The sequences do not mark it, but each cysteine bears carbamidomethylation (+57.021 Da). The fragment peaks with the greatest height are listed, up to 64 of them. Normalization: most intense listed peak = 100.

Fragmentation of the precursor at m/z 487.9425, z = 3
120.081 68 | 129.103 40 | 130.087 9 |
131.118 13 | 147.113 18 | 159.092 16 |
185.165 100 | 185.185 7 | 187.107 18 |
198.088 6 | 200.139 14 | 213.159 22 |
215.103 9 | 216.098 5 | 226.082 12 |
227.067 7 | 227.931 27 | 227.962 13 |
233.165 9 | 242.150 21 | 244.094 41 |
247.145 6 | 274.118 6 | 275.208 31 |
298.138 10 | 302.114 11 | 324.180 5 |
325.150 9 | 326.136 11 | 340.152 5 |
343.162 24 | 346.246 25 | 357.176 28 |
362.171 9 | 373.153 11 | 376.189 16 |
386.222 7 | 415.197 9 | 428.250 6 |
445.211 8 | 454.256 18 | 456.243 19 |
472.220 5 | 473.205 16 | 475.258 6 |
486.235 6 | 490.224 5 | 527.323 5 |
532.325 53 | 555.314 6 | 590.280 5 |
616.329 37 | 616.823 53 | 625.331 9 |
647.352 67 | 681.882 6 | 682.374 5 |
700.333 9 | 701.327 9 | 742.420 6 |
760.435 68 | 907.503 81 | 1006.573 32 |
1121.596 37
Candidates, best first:
1. VLQDVFLDWAKK [very high]
Modifications: none | Chemical formula: C70H108N16O18 | Monoisotopic mass: 1460.8028 Da | Precursor error: +2.0 ppm | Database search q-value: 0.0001 | Species: Mus musculus | Precursor neutral mass: 1460.806 Da | Order not shown by the fragments: none
Annotated peaks:
120.081 68 = imm. F | 129.103 40 = y1-H2O | 130.087 9 = y1-NH3 |
131.118 13 = ? | 147.113 18 = y1 | 159.092 16 = imm. W |
185.165 100 = a2 | 185.185 7 = ? | 187.107 18 = internal-DV-CO |
198.088 6 = ? | 200.139 14 = internal-AK | 213.159 22 = b2 |
215.103 9 = internal-DV | 216.098 5 = internal-QD-CO | 226.082 12 = ? |
227.067 7 = ? | 227.931 27 = ? | 227.962 13 = ? |
233.165 9 = ? | 242.150 21 = internal-LQ | 244.094 41 = internal-QD |
247.145 6 = internal-VF | 274.118 6 = internal-DW-CO | 275.208 31 = y2 |
298.138 10 = ? | 302.114 11 = internal-DW | 324.180 5 = y5++ |
325.150 9 = ? | 326.136 11 = ? | 340.152 5 = ? |
343.162 24 = internal-QDV | 346.246 25 = y3 | 357.176 28 = internal-LQD |
362.171 9 = internal-DVF | 373.153 11 = internal-DWA | 376.189 16 = internal-FLD |
386.222 7 = internal-WAK | 415.197 9 = internal-LDW | 428.250 6 = a4 |
445.211 8 = ? | 454.256 18 = y7++ | 456.243 19 = b4 |
472.220 5 = ? | 473.205 16 = ? | 475.258 6 = internal-DVFL |
486.235 6 = internal-LDWA | 490.224 5 = ? | 527.323 5 = a5 |
532.325 53 = y4 | 555.314 6 = b5 | 590.280 5 = ? |
616.329 37 = y10-H2O++ | 616.823 53 = y10-NH3++ | 625.331 9 = y10++ |
647.352 67 = y5 | 681.882 6 = y11++ | 682.374 5 = ? |
700.333 9 = ? | 701.327 9 = ? | 742.420 6 = y6-H2O |
760.435 68 = y6 | 907.503 81 = y7 | 1006.573 32 = y8 |
1121.596 37 = y9

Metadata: Species listed for the study: Mus musculus and Heterocephalus glaber. Sample details: extract: in-gel tryptic digest. Digestion enzyme: trypsin. Instrument: Orbitrap Exploris 480, HCD.